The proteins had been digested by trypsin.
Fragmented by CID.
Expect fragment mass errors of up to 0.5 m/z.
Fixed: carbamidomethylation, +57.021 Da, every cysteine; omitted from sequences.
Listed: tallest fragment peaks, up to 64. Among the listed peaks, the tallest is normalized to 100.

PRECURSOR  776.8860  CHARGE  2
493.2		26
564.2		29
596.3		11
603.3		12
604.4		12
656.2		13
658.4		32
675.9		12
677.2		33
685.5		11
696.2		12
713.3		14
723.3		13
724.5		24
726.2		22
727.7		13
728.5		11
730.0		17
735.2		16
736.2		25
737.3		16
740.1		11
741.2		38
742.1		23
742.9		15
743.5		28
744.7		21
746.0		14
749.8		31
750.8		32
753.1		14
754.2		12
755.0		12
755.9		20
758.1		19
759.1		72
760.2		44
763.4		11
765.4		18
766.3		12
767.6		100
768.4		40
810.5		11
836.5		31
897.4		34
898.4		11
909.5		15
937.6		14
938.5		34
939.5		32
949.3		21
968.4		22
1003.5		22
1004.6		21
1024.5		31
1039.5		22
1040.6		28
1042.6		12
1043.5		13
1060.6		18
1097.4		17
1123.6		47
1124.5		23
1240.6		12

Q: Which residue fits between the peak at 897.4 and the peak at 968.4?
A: Gap 71.0: alanine (A), residue mass 71.0.

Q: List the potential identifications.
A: ILNDEAGYLASCVK 99%

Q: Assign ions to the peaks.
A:
767.6	p-H2O^2
897.4	y8
677.2	y6
564.2	y5
493.2	y4
968.4	y9
1060.6	b10
1097.4	y10
713.3	b7
656.2	b6
1043.5	b10-NH3
696.2	b7-NH3
898.4	y8 13C

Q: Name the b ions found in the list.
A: b6, b7 and b10.

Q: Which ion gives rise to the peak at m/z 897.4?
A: m/z 897.4 is assigned as y8, that is, the last 8 residues (GYLASCVK), charge 1+.

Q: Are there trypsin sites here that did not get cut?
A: No site was missed.